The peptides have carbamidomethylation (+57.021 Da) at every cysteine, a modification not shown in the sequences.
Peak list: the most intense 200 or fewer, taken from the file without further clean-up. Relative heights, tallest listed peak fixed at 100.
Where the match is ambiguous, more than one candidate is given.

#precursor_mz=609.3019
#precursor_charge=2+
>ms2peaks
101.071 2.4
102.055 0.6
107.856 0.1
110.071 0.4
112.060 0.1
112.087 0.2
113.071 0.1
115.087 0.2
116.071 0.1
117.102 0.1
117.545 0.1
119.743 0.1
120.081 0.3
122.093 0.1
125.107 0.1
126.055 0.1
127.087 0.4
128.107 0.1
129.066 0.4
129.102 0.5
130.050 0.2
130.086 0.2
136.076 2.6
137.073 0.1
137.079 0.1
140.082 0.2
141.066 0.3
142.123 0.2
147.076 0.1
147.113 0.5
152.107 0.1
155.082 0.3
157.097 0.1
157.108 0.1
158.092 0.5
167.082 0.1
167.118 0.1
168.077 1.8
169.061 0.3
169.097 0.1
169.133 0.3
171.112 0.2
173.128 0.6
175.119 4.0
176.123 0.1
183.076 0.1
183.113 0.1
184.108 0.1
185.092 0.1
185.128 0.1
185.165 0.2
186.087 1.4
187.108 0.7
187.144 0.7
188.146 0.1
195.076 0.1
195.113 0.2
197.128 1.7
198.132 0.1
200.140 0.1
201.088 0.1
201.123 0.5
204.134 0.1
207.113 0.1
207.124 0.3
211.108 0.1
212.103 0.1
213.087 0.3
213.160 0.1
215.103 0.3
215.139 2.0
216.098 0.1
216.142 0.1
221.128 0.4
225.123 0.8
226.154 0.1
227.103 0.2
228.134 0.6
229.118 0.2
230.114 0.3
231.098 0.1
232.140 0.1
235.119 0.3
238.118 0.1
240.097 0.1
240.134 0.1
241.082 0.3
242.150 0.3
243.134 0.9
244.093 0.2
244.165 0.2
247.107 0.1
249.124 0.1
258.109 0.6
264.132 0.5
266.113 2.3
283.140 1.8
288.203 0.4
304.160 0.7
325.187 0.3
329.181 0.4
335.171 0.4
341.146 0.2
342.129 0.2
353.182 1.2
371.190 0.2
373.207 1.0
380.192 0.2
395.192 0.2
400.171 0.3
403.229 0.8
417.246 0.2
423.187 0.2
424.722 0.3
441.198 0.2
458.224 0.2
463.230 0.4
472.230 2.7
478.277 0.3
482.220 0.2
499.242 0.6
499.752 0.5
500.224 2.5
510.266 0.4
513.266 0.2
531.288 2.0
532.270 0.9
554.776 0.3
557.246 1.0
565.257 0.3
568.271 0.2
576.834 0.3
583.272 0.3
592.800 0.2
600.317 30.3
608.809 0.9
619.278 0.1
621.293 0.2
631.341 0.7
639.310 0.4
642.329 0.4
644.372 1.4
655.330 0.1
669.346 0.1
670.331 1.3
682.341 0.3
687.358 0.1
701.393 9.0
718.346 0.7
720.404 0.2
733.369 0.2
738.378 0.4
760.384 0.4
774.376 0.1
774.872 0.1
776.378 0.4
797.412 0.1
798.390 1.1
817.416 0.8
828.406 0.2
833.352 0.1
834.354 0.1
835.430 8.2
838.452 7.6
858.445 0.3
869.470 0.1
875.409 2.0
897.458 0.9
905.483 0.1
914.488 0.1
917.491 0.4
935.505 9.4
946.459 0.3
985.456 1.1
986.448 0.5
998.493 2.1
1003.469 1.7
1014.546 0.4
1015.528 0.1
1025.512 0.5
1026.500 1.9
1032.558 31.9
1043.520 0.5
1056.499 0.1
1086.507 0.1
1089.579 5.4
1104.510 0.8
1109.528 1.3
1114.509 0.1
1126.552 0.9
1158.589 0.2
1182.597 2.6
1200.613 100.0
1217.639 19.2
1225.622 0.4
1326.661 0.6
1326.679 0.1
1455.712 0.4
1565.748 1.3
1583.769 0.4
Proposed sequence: LTQDEVDELR
Confidence: good
Other possibilities: none close
Formula: C50H84N14O21 | Mass error: -3.5 ppm | Explained intensity: 7% | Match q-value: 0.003 | Precursor neutral mass: 1216.589 Da | Order not shown by the fragments: none
Fragment ions: y(1) (175.119), Imm-Q (101.071), b(2) (215.139), y(7) (875.409), y(8) (1003.469), b(2)-H2O (197.128), y(8)-H2O (985.456), y(4) (532.270), y(9) (1104.510), a(2) (187.144), y(5) (631.341), Imm-E (102.055), y(1)-NH3 (158.092), y(6) (760.384), y(2) (288.203), b(3)-H2O (325.187), b(4)-NH3 (441.198), y(3) (417.246), b(4) (458.224), Imm-R-NH3 (112.087), y(1)+i (176.123), b(2)+i (216.142), b(2)-H2O+i (198.132), y(1)-H2O (157.108), y(9)-H2O (1086.507), a(2)+i (188.146)

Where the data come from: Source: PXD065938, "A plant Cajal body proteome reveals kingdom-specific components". The biological source of the sample is Nicotiana benthamiana. The protein sample was treated with trypsin for digestion. The peak lists were processed by MaxQuant, which moves fragments of known charge to their 1+ m/z.